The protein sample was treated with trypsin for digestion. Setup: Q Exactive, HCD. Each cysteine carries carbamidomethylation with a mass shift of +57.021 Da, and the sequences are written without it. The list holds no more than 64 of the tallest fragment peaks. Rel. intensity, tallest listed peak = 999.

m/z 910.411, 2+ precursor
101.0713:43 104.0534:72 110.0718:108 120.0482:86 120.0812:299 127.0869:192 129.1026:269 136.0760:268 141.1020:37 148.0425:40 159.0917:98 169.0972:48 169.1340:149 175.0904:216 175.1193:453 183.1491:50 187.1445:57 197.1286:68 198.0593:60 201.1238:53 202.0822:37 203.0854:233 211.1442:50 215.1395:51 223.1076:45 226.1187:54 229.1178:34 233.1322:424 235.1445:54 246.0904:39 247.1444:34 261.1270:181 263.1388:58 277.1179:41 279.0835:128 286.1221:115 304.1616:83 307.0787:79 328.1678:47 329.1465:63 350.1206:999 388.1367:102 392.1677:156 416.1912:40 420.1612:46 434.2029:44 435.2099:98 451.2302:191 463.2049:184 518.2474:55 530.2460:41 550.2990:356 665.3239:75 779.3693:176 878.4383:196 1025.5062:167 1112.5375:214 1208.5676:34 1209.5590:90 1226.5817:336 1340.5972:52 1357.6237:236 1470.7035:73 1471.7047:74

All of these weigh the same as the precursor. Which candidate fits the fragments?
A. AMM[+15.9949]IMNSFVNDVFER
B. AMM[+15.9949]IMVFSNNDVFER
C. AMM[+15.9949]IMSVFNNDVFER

Answer: A
Count the b and y ions that match: 15 for A, 12 for B and 12 for C.

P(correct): 0.98
Explained peaks:
  104.0534 immonium M
  120.0812 immonium F
  175.0904 a_2
  175.1193 y_1
  202.0822 internal-NS
  203.0854 b_2
  233.1322 internal-M[+15.9949]I-CO
  246.0904 internal-MN
  247.1444 internal-FV
  261.1270 internal-M[+15.9949]I
  277.1179 internal-FE
  279.0835 internal-MM[+15.9949]
  286.1221 b_3-CH4SO
  304.1616 y_2
  329.1465 internal-VND
  350.1206 b_3
  392.1677 internal-MM[+15.9949]I
  434.2029 y_3-NH3
  435.2099 a_4
  451.2302 y_3
  463.2049 b_4
  530.2460 b_5-CH4SO
  550.2990 y_4
  665.3239 y_5
  779.3693 y_6
  878.4383 y_7
  1025.5062 y_8
  1112.5375 y_9
  1208.5676 y_10-H2O
  1209.5590 y_10-NH3
  1226.5817 y_10
  1340.5972 y_11-NH3
  1357.6237 y_11
  1470.7035 y_12
  1471.7047 y_12 13C